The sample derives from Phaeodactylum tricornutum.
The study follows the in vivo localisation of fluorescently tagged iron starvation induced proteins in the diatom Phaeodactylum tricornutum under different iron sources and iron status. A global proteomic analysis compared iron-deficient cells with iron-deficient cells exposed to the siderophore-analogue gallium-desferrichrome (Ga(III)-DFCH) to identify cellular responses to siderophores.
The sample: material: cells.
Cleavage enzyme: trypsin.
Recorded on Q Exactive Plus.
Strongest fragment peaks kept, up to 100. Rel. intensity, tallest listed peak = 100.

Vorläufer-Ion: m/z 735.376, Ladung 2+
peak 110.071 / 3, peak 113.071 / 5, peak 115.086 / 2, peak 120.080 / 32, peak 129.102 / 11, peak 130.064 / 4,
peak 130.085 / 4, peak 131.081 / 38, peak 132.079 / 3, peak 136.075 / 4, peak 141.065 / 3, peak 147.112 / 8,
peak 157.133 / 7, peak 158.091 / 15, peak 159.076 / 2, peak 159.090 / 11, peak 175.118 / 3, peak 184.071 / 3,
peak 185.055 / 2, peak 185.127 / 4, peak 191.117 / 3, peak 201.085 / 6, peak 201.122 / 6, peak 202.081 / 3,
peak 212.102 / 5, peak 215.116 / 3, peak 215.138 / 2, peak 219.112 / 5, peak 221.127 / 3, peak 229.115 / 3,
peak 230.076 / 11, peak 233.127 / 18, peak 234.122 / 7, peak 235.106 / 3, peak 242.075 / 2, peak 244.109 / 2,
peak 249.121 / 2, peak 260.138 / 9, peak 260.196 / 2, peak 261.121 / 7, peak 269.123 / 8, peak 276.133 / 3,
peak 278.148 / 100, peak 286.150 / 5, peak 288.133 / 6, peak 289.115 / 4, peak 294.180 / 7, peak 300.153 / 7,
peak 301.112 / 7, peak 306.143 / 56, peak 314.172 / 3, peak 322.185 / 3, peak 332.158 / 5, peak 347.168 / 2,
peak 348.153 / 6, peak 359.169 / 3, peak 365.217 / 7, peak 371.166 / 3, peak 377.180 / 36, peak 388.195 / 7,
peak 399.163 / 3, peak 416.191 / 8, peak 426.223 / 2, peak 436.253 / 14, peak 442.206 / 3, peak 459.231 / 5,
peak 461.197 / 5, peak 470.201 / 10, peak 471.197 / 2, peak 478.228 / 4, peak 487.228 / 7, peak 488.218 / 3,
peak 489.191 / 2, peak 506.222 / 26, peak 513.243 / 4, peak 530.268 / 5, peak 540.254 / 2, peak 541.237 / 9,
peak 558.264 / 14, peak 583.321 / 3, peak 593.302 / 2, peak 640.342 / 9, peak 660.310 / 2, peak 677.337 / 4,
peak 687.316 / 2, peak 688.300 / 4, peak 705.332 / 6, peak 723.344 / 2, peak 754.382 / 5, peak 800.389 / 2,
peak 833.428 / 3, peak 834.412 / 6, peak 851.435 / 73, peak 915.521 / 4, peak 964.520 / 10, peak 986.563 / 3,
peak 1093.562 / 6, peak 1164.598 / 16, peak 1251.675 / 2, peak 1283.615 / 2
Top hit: (cam)-TFAEIPNGFAAFK (85%)
Explained intensity: 66% | Cleavages seen: 12 of 12 | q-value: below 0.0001
Peak annotations:
| m/z | ion |
|---|---|
| 120.080 | imm. F |
| 129.102 | y1-H2O |
| 130.085 | y1-NH3 |
| 131.081 | a1 |
| 147.112 | y1 |
| 159.076 | b1 |
| 191.117 | FA-CO internal |
| 201.085 | AE internal |
| 212.102 | PN internal |
| 219.112 | FA internal |
| 269.123 | PNG internal |
| 276.133 | GFA internal |
| 278.148 | a2 |
| 288.133 | b2-H2O |
| 294.180 | y2 |
| 306.143 | b2 |
| 347.168 | GFAA internal |
| 348.153 | FAE internal |
| 359.169 | b3-H2O |
| 365.217 | y3 |
| 377.180 | b3 |
| 416.191 | PNGF internal |
| 426.223 | y8^2+ |
| 436.253 | y4 |
| 478.228 | a4 |
| 487.228 | PNGFA internal |
| 506.222 | b4 |
| 558.264 | PNGFAA internal |
| 583.321 | y5 |
| 640.342 | y6 |
| 754.382 | y7 |
| 834.412 | y8-NH3 |
| 851.435 | y8 |
| 964.520 | y9 |
| 1093.562 | y10 |
| 1164.598 | y11 |